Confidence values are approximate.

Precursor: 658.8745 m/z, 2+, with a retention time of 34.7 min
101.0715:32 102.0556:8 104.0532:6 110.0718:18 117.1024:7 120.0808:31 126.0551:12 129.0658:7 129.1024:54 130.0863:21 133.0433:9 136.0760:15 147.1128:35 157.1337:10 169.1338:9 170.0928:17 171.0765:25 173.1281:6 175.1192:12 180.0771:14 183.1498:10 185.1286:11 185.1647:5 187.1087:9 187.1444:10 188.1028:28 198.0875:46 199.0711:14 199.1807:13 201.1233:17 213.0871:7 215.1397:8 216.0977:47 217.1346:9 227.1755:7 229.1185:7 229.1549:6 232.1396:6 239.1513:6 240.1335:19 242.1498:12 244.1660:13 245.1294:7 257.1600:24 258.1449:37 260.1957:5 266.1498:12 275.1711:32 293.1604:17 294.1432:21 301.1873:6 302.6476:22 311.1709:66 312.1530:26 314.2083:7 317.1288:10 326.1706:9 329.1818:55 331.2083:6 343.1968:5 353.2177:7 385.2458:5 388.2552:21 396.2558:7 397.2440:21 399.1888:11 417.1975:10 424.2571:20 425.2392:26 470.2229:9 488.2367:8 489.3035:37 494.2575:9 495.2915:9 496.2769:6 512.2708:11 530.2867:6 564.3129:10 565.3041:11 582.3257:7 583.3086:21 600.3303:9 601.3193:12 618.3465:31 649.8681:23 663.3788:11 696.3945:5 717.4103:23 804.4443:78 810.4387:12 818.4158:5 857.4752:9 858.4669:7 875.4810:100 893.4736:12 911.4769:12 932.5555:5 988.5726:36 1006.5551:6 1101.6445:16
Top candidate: QSLLASVETLQK (confidence 0.99)
Formula: C57H101N15O20
Calculated mass: 1315.7347 Da
Share of listed intensity explained: 69%
Bond coverage: 10 of 11
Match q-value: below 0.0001
Explained peaks: a1 = 101.0715 | immonium E = 102.0556 | y1-H2O = 129.1024 | y1-NH3 = 130.0863 | y1 = 147.1128 | int(LA-CO) = 157.1337 | int(SL-CO) = 173.1281 | int(LA) = 185.1286 | int(SV) = 187.1087 | int(TL-CO) = 187.1444 | a2 = 188.1028 | b2-H2O = 198.0875 | b2-NH3 = 199.0711 | int(LL-CO) = 199.1807 | int(SL) = 201.1233 | int(TL) = 215.1397 | b2 = 216.0977 | int(LL) = 227.1755 | int(VE) = 229.1185 | int(LQ) = 242.1498 | y2-H2O = 257.1600 | y2-NH3 = 258.1449 | y2 = 275.1711 | a3 = 301.1873 | b3-H2O = 311.1709 | b3-NH3 = 312.1530 | int(SLL) = 314.2083 | b3 = 329.1818 | int(TLQ) = 343.1968 | int(SLLA) = 385.2458 | y3 = 388.2552 | int(SVET) = 417.1975 | b4-H2O = 424.2571 | b4-NH3 = 425.2392 | y4 = 489.3035 | b5-H2O = 495.2915 | b5-NH3 = 496.2769 | b6-H2O = 582.3257 | b6-NH3 = 583.3086 | b6 = 600.3303 | y5-NH3 = 601.3193 | y5 = 618.3465 | precursor-H2O++ = 649.8681 | y6 = 717.4103 | y7 = 804.4443 | b8-H2O = 810.4387 | y8-H2O = 857.4752 | y8 = 875.4810 | b9-H2O = 911.4769 | y9 = 988.5726 | y10 = 1101.6445

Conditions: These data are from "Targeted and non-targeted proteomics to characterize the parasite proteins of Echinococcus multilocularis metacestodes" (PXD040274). Sample from Echinococcus multilocularis. Vesicle tissue lysed in 8 M urea, reduced, alkylated, short SDS-PAGE, lane cut into five slices, in-gel trypsin digestion; nanoLC C18 40-min gradient on Q Exactive, data-dependent top-10 label-free acquisition. Conditions of this sample: material: metacestode vesicle tissue; method: nanoLC C18, Q Exactive, data-dependent label-free. Digestion protease: trypsin. Fragmentation method: HCD.